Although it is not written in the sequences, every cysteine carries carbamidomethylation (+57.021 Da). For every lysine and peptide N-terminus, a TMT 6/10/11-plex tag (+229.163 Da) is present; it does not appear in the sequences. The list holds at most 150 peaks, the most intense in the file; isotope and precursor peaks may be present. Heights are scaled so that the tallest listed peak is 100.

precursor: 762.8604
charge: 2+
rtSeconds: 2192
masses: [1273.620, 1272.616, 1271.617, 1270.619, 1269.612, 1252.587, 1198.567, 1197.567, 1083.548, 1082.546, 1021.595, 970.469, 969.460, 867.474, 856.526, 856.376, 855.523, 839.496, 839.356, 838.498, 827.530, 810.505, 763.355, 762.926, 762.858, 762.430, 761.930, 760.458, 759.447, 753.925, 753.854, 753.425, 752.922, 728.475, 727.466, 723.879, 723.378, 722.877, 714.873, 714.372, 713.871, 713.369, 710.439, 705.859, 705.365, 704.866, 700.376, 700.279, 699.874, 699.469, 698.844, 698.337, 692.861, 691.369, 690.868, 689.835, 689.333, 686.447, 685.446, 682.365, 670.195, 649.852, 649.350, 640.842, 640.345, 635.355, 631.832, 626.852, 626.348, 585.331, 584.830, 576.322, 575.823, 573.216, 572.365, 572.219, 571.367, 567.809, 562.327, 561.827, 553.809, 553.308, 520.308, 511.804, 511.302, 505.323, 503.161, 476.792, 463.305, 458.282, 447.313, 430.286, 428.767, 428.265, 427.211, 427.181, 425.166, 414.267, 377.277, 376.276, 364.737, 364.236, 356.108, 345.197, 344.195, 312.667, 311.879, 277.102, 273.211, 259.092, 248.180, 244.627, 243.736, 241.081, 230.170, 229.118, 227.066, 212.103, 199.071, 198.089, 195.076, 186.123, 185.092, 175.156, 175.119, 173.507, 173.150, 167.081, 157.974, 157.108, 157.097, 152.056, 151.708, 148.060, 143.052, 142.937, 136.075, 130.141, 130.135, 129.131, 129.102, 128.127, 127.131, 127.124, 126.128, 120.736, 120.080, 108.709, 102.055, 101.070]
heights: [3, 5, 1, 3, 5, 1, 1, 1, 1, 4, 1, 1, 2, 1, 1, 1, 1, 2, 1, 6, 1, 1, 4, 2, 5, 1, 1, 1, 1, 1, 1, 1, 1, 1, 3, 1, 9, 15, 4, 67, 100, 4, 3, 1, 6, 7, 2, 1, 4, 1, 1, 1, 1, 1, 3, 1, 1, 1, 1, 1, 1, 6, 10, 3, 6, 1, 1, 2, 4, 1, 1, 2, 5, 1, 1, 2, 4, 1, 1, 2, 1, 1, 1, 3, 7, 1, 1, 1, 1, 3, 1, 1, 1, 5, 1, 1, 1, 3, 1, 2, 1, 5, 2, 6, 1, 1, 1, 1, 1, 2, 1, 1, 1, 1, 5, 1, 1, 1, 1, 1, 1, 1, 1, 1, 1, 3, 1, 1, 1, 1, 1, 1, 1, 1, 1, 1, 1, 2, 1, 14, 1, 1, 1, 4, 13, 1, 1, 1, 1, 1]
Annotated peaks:
101.070: Q immonium
102.055: E immonium
126.128: tag reporter
127.124: tag reporter
127.131: tag reporter
128.127: tag reporter
129.131: tag reporter
130.135: tag reporter
130.141: tag reporter
148.060: y1
230.170: cleaved tag
259.092: y2-H2O
277.102: y2
345.197: b1
428.265: b5 2+
428.767: b5 2+ isotope
430.286: a2
458.282: b2
476.792: b6 2+
511.302: b7-H3PO4 2+
511.804: b7-H3PO4 2+ isotope
571.367: b3
572.219: y5-H3PO4
572.365: b3 isotope
575.823: b8-H3PO4 2+
576.322: b8-H3PO4 2+ isotope
640.345: b9-H3PO4 2+
640.842: b9-H3PO4 2+ isotope
670.195: y5
689.333: b9 2+
689.835: b9 2+ isotope
699.469: a4
700.279: y6-H3PO4
710.439: b4-NH3
713.871: p-H3PO4 2+
714.372: p-H3PO4 2+ isotope
714.873: p-H3PO4 2+ 2nd isotope
727.466: b4
728.475: b4 isotope
753.854: p-H2O 2+
762.858: p 2+
763.355: p 2+ isotope
827.530: a5
838.498: b5-NH3
839.496: b5-NH3 isotope
855.523: b5
856.376: y7-H3PO4
856.526: b5 isotope
969.460: y8-H3PO4
970.469: y8-H3PO4 isotope
1021.595: b7-H3PO4
1082.546: y9-H3PO4
1083.548: y9-H3PO4 isotope
Proposed sequence: DIIRQPS[Phospho]EEE
Match confidence: near certain
Alternatives: none found
PTMs: phosphorylation on S7
Molecular formula: C58[13C]4H103N15[15N]O26P
Calculated mass: 1523.7072 Da
Precursor mass error: -0.6 ppm
Explained intensity: 68%
From protein: Astrocytic phosphoprotein PEA-15 (PEA15, Q15121)
Precursor neutral mass: 1523.706 Da
Peptide ends: one end was not made by the enzyme

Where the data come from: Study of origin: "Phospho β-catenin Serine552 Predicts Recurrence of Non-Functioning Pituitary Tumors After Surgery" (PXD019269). This sample is of Homo sapiens origin. Proteolytic enzyme: trypsin. The instrument in this experiment was LTQ Orbitrap; ions were fragmented by HCD.